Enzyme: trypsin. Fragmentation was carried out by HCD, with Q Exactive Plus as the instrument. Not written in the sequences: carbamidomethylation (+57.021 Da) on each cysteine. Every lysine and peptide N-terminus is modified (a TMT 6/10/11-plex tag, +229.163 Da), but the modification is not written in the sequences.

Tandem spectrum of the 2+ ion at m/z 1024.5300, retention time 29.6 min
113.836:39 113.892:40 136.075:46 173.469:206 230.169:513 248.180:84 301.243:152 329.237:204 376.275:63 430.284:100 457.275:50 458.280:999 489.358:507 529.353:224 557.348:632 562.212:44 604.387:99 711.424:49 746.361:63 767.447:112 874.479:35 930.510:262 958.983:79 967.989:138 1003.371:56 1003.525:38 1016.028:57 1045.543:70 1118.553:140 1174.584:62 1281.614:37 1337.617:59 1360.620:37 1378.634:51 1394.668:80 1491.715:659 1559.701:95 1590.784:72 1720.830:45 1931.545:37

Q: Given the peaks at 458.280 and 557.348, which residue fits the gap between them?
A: Subtraction gives 99.068, which matches the residue mass of valine (V) (99.068).

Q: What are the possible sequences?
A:
* VEVPGYEN(deam)YYDKL (confidence 99%)

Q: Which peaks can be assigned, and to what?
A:
ion	m/z
Imm-Y	136.075
whole tag	230.169
a1	301.243
b1	329.237
a2	430.284
b2	458.280
y2	489.358
a3	529.353
b3	557.348
PGYEN(deam) internal	562.212
y3	604.387
b5	711.424
y10^2+	746.361
y4	767.447
b6	874.479
y5	930.510
b12^2+	958.983
b7	1003.525
y6	1045.543
b8	1118.553
y7	1174.584
b9	1281.614
y9	1394.668
y10	1491.715
b11	1559.701
y11	1590.784

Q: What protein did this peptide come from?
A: Elongation factor 2 (CTHT_0033570, G0S5T7, Chaetomium thermophilum), residues 833 to 845.

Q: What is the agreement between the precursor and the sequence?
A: The calculated m/z equals 1024.5351; accordingly, the error equals -4.9 ppm.